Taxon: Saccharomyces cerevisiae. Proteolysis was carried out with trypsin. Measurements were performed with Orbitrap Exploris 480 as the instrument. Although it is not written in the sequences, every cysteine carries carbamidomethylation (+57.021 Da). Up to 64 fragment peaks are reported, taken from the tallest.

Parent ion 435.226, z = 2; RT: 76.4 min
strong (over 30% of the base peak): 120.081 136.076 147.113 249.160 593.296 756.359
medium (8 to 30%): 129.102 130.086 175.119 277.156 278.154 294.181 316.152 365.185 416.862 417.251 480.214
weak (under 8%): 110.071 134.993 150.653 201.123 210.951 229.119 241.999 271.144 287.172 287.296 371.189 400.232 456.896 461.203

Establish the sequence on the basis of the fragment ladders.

In neutral form, the 2+ precursor at m/z 435.226 has a mass of 868.437 Da.

y ladder (C-terminus first), start = water + proton (19.018):
y1 147.113: +128.095 = K
y2 278.154: +131.041 = M
y3 365.185: +87.031 = S
y4 480.214: +115.029 = D
y5 593.296: +113.082 = L/I
y6 756.359: +163.063 = Y
Step from the last y ion to MH+: 113.09 = L/I

LYLDSMK matches; calculated mass 868.436 Da. Note that the steps do not separate L from I.

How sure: 0.99
Ions assigned: 147.113 [y_1], 278.154 [y_2], 365.185 [y_3], 480.214 [y_4], 593.296 [y_5], 756.359 [y_6], 277.156 [b_2], 129.102 [y_1-18], 130.086 [y_1-17], 249.160 [a_2], 201.123 [int. LD-28], 229.119 [int. LD], 316.152 [int. LDS], 136.076 [imm(Y)]